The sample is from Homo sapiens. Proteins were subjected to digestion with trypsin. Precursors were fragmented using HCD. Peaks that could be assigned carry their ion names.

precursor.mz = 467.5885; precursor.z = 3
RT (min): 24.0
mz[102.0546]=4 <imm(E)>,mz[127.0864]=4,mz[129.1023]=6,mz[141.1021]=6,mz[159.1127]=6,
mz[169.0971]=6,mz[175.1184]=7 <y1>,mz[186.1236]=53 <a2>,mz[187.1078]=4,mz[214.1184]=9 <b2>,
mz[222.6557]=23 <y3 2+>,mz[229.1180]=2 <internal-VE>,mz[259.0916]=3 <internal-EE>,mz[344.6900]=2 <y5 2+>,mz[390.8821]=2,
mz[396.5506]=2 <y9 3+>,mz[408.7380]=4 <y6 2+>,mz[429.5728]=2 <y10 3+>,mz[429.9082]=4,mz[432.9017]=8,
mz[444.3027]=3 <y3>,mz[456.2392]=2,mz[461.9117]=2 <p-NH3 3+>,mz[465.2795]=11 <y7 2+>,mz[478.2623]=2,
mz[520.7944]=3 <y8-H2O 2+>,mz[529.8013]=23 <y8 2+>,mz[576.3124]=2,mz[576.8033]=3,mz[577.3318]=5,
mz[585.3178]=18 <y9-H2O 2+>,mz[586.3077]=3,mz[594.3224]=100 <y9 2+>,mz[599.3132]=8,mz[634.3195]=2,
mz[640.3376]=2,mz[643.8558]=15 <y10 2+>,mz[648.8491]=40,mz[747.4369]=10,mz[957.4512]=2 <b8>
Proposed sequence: NVEELKEDLRR 99%
Elemental formula: C58H101N19O21; Mass error: +1.2 ppm; Intensity explained: 70%; Neutral mass: 1399.744 Da; Order not fixed by the main ion series: E7-D8, L9-R10